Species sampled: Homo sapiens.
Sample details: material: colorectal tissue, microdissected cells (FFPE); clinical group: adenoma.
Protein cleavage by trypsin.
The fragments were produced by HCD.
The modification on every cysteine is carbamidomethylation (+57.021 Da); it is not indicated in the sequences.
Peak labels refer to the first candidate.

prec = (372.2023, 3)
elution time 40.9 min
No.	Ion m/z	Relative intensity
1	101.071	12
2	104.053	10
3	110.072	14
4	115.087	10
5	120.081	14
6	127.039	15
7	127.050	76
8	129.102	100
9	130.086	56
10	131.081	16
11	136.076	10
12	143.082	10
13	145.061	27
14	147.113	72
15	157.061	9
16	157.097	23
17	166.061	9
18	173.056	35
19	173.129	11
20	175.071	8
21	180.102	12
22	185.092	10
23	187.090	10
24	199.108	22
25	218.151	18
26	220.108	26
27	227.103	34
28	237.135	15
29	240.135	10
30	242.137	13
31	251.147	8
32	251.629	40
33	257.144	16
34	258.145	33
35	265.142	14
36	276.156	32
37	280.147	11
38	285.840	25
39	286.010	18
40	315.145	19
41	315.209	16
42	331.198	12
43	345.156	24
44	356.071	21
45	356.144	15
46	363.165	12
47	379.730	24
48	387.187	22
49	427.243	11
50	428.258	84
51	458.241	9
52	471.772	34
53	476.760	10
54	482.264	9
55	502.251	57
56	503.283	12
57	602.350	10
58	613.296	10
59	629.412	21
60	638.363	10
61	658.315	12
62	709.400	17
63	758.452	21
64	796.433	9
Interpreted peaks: {"y1 +K": 147.113, "y2 +A": 218.151, "y6": 629.412, "y6++": 315.209, "y7 +E": 758.452, "y7++": 379.730, "y8++ +P": 428.258, "y8+++": 285.840, "y9++ +S": 471.772, "b2 +GD": 173.056, "y1-H2O": 129.102, "y1-NH3": 130.086, "a2": 145.061, "PEARAL internal": 638.363}
Peptide call: GDSPEARALAK (high)
Modifications: none; Error: +6.5 ppm; Share of listed intensity explained: 39%; Cleavages seen: 6 of 10; Protein: Vinculin (VCL, P18206); Position in protein: 454-464; Neutral mass: 1113.585 Da; Order not shown by the fragments: G1-D2, A6-L9